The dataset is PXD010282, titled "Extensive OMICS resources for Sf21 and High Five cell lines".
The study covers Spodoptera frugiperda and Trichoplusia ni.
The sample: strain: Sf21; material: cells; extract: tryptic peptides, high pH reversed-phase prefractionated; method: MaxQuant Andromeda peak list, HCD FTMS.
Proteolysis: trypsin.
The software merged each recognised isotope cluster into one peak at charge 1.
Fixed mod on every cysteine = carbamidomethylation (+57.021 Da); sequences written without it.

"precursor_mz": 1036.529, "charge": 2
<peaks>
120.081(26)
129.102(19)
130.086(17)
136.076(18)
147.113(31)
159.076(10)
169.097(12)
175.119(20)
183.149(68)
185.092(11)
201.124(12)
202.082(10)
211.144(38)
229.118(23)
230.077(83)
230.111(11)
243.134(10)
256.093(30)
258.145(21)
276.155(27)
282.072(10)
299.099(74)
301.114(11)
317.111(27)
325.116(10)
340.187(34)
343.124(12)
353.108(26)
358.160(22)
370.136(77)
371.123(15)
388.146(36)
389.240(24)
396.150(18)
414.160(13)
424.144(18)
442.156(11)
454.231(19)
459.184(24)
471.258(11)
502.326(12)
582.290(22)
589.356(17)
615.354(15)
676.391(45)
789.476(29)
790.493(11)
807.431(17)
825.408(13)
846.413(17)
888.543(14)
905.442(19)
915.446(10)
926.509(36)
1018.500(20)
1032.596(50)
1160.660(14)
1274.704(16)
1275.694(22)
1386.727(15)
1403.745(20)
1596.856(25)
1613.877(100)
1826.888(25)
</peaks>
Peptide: NDSAAPIENQGSVLSSLLEK (confidence 99%)
Elemental formula: C87H146N24O34; Explained intensity: 69%; Backbone bonds with an ion: 16 of 19; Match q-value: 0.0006; Observed mass: 2071.043 Da
Ions assigned: y1-H2O at 129.102, y1-NH3 at 130.086, y1 at 147.113, int. SA at 159.076, int. AP at 169.097, int. PI-CO at 183.149, int. LS at 201.124, a2 at 202.082, int. PI at 211.144, b2 at 230.077, int. IE at 243.134, y2-H2O at 258.145, y2 at 276.155, b3-H2O at 299.099, b3 at 317.111, int. PIE at 340.187, b4-H2O at 370.136, b4-NH3 at 371.123, b4 at 388.146, y3 at 389.240, b5-NH3 at 442.156, int. PIEN at 454.231, b5 at 459.184, y4 at 502.326, int. PIENQ at 582.290, y5 at 589.356, y6 at 676.391, y7 at 789.476, y8 at 888.543, y10 at 1032.596, y11 at 1160.660, y12 at 1274.704, y13-NH3 at 1386.727, y13 at 1403.745, y15-NH3 at 1596.856, y15 at 1613.877